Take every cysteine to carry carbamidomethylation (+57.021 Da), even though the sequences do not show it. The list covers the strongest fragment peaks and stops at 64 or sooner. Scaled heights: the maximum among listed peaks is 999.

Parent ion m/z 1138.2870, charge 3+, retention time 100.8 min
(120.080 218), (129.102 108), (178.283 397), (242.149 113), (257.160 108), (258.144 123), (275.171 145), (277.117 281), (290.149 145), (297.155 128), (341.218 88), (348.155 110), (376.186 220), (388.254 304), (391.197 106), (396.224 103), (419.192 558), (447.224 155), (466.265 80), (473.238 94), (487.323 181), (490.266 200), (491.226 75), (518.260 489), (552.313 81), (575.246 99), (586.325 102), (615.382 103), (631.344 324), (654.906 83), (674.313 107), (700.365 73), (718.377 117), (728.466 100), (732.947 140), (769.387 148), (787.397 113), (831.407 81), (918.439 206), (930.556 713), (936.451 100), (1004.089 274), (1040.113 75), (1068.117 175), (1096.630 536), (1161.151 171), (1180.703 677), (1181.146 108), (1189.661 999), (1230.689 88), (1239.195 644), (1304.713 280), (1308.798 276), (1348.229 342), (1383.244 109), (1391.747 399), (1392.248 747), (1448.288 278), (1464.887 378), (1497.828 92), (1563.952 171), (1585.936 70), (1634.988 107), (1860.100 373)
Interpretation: AAFEVLSSMVGEGGAFPQAVGVKPQNLLQVLQK (confident, 99%)
Mods: none
Formula: C154H250N40O45S
Calculated monoisotopic mass: 3411.8224 Da
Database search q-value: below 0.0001
Precursor neutral mass: 3411.839 Da
Order not fixed by the main ion series: A1-F3, G14-A15, P17-Q18, G21-V22, P24-L27, Q32-K33
Matched peaks: {"120.080": "immonium F", "129.102": "y1-H2O", "242.149": "int. LQ", "257.160": "y2-H2O", "258.144": "y2-NH3", "275.171": "y2", "277.117": "int. FE", "290.149": "b3", "297.155": "int. PQA", "341.218": "int. NLL", "348.155": "int. AFE", "376.186": "int. FEV", "388.254": "y3", "391.197": "a4", "396.224": "int. PQAV", "419.192": "b4", "447.224": "int. AFEV", "487.323": "y4", "490.266": "a5", "518.260": "b5", "552.313": "int. PQAVGV", "615.382": "y5", "631.344": "b6", "654.906": "y11++", "700.365": "b7-H2O", "718.377": "b7", "728.466": "y6", "732.947": "y13++", "787.397": "b8-H2O", "918.439": "b9-H2O", "930.556": "y17++", "936.451": "b9", "1004.089": "y18++", "1068.117": "y20++", "1096.630": "y21++", "1161.151": "y22++", "1180.703": "y10", "1181.146": "y23-NH3++", "1189.661": "y23++", "1230.689": "y24-NH3++", "1239.195": "y24++", "1304.713": "y25++", "1308.798": "y11", "1348.229": "y26++", "1383.244": "y27-NH3++", "1391.747": "y27++", "1392.248": "y27++ iso1", "1448.288": "y28++", "1464.887": "y13", "1497.828": "y29++", "1563.952": "y14", "1634.988": "y15", "1860.100": "y17"}

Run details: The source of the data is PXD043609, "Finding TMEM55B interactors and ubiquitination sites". Sample: Homo sapiens. Recorded for this sample: strain: U2OS; material: cells; genotype: overexpression of TMEM55B-GFP; extract: GFP immunoprecipitation, gel bands. The digestion used trypsin. Instrument: Orbitrap Fusion Lumos; fragmentation: HCD.